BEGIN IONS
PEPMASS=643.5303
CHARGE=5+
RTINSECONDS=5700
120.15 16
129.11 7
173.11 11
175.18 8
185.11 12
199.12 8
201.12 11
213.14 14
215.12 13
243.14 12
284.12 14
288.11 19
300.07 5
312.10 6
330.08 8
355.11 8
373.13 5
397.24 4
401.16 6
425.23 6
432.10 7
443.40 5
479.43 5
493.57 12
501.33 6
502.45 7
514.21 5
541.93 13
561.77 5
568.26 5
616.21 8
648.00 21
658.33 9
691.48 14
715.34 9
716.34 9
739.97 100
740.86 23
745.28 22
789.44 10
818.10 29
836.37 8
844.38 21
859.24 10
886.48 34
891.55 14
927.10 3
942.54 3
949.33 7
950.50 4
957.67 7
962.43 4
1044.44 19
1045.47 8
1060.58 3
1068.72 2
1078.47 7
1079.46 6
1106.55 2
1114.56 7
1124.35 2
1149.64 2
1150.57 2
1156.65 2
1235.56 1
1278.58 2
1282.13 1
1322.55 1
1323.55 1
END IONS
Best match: VGDKTTFSLEPDAAFGVPSPDLIQYFSRR
Probability: 99%
Elemental formula: C146H221N37O45 | Error: +0.3 ppm
Peak annotations:
175.18	y1
541.93	y8(2+)
648.00	y10(2+)
691.48	y11(2+)
739.97	y12(2+)
789.44	y13(2+)
818.10	y14(2+)
891.55	y15(2+)
927.10	y16(2+)
962.43	y17(2+)
1068.72	y19(2+)
501.33	b5
836.37	b8
949.33	b9
1078.47	b10
401.16	y3-17
1060.58	b10-18
129.11	a2
120.15	imm. F
950.50	b9 M+1
1079.46	b10 M+1

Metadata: Enzyme used for proteolysis: trypsin. Run on Orbitrap Fusion, fragmented with HCD. Fragment masses are of low resolution, good to about 0.5 m/z.